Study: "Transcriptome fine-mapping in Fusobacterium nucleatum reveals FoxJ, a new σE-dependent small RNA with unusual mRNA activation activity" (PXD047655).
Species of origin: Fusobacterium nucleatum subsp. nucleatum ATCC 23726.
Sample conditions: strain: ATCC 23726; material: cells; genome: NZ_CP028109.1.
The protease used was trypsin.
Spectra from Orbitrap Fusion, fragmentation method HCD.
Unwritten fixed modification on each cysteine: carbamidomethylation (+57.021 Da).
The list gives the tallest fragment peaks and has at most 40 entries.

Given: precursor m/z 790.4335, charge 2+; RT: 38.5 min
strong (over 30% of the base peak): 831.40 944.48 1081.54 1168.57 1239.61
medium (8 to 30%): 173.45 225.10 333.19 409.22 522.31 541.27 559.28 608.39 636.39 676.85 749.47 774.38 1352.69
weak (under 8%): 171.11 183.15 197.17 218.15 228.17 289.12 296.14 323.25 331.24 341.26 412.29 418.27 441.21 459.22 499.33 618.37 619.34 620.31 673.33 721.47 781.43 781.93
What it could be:
1) KVIASHIGTNPETGR [high]
Modifications: none; Formula: C67H114N22O22; Precursor error: +2.9 ppm; Intensity explained: 87%; Cleavages seen: 10 of 14; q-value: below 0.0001; Source protein: 3-oxoacid CoA-transferase, A subunit (ctfA, D5RCS0); Protein's organism: Fusobacterium nucleatum; Measured neutral mass: 1578.852 Da
Interpreted peaks: 333.19 y3 +TGR; 559.28 y5 +PE; 673.33 y6 +N; 774.38 y7 +T; 831.40 y8 +G; 944.48 y9 +I; 1081.54 y10 +H; 541.27 y10^2+; 1168.57 y11 +S; 1239.61 y12 +A; 620.31 y12^2+; 1352.69 y13 +I; 676.85 y13^2+; 228.17 b2 +KV; 341.26 b3 +I; 412.29 b4 +A; 499.33 b5 +S; 636.39 b6 +H; 749.47 b7 +I; 323.25 b3-H2O; 618.37 b6-H2O; 608.39 a6; 721.47 a7; 781.43 parent-H2O^2+; 781.93 parent-NH3^2+; 171.11 IG internal; 225.10 SH internal; 296.14 ASH internal; 409.22 IASH internal